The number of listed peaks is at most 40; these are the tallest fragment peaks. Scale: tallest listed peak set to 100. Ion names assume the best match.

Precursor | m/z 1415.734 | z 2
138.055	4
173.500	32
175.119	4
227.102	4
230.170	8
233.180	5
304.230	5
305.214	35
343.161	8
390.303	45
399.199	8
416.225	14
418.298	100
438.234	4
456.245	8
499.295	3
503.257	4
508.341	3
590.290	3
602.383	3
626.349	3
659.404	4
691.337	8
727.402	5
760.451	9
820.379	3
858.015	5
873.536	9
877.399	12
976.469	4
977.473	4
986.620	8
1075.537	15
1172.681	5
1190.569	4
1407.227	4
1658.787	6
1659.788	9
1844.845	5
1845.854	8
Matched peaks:
| m/z | ion |
|---|---|
| 175.119 | y1 +R |
| 416.225 | y4 +PGS |
| 503.257 | y5 +S |
| 590.290 | y6 +S |
| 691.337 | y7 +T |
| 820.379 | y8 +E |
| 877.399 | y9 +G |
| 976.469 | y10 +V |
| 1075.537 | y11 +V |
| 1190.569 | y12 +D |
| 1658.787 | y16 |
| 1844.845 | y18 +GE |
| 418.298 | b1 +[+304.2071]-L |
| 602.383 | b3 +PS |
| 659.404 | b4 +G |
| 760.451 | b5 +T |
| 873.536 | b6 +L |
| 986.620 | b7 +I |
| 1172.681 | b9 +GE |
| 399.199 | y4-NH3 |
| 390.303 | a1 |
| 1407.227 | parent-NH3++ |
| 227.102 | EP internal |
| 343.161 | PSGT internal |
| 456.245 | PSGTL internal |
| 305.214 | cleaved tag |
| 977.473 | y10 13C |
| 1659.788 | y16 13C |
| 1845.854 | y18 13C |
Putative peptide: [+304.2071]-LPSGTLIGEPELEDVVGETSSPGSR
Certainty: very strong
Next best: nothing close
PTMs: a TMTpro tag on the N-terminus; Elemental formula: C115[13C]7H201N29[15N]2O45; Monoisotopic mass: 2829.4568 Da; Explained intensity: 82%; Bonds covered: 17 of 24; Protein match: Rab11 family-interacting protein 5 (Rab11fip5, A0A0G2K1W1); Protein positions: 949-973; Observed mass: 2829.453 Da

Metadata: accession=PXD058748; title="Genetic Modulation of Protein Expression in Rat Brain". This one is from Rattus norvegicus. Recorded for this sample: material: whole brain. Peptides were produced with trypsin as the protease. The instrument in this experiment was Orbitrap Fusion; ions were fragmented by HCD.